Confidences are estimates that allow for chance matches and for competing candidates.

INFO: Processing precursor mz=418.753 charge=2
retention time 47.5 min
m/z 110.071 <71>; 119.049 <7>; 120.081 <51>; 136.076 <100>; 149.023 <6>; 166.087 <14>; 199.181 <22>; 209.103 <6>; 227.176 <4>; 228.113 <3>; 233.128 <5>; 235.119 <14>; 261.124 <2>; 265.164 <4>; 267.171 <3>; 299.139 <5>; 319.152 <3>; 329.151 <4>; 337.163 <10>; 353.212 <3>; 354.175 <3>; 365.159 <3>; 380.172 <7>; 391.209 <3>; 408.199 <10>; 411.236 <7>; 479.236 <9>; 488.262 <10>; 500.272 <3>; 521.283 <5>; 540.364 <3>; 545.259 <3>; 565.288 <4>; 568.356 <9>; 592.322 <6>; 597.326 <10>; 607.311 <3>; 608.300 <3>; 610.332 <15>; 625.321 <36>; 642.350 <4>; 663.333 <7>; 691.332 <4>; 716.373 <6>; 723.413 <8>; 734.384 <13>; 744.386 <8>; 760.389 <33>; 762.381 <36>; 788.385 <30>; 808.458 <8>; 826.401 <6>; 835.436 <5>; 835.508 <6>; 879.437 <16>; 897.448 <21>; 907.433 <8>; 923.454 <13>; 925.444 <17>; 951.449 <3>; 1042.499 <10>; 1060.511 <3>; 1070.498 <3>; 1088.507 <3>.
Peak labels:
* 411.236 = y(4)
* 610.332 = y(6) +AQ
* 723.413 = y(7) +L
* 227.176 = b(2) +LL
* 199.181 = a(2)
* 110.071 = immonium H
Candidate: LLAQHAAL
Posterior probability: 0.98
Modifications: none
Protein: Spectrin beta chain, non-erythrocytic 2 (SPTBN2, O15020)
Position in protein: 1103-1110
Another precursor seems to contribute: HPYARHYYF, 3+, precursor 418.53. Ions: y(1) 166.087, b(2) 235.119, y(2) 329.151, b(5) 625.321, b(6) 762.381, b(7) 925.444, b(8) 1088.507

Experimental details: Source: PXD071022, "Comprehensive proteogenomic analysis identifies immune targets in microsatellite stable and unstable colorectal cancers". Source organism: Homo sapiens. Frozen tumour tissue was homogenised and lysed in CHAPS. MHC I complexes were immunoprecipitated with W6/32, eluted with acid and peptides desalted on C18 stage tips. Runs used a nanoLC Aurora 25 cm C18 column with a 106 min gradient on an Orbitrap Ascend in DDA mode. The sample: material: primary tumor tissue (colon); clinical group: colorectal adenocarcinoma; extract: HLA class I peptides (W6/32 immunoprecipitation). There was no protease digestion in this experiment. The data come from Orbitrap Ascend.